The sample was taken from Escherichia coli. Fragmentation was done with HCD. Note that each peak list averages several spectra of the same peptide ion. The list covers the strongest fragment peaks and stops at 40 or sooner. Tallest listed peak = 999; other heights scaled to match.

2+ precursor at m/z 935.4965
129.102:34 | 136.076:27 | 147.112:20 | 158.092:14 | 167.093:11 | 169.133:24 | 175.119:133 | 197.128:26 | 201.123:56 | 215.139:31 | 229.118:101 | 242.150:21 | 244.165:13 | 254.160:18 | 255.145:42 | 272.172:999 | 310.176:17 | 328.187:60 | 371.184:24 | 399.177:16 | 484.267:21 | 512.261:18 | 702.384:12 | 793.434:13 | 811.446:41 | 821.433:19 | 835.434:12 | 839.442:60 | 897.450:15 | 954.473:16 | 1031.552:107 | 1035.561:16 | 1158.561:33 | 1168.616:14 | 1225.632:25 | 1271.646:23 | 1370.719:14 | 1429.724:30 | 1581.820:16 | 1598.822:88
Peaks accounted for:
175.119  y1
272.172  y2
835.434  y7
1031.552  y9
1168.616  y10
1225.632  y11
1429.724  y13
821.433  y15^2
229.118  b2
328.187  b3
702.384  b7
839.442  b8
1035.561  b10
1598.822  b15
158.092  y1-NH3
254.160  y2-H2O
255.145  y2-NH3
310.176  b3-H2O
201.123  a2
811.446  a8
169.133  internal PV-CO
197.128  internal PV
215.139  internal TI
399.177  internal GFGH
136.076  Imm-Y
Peptide call: EVVIGFGHPVYTIADPR [99%]
PTMs: none | Formula: C87H132N22O24 | Theoretical neutral mass: 1868.9785 Da | Bond coverage: 9 of 16 | Taxon: Escherichia coli | Stretches of unproven order: E1-V2, G5-F6, P9-V10, Y11-D15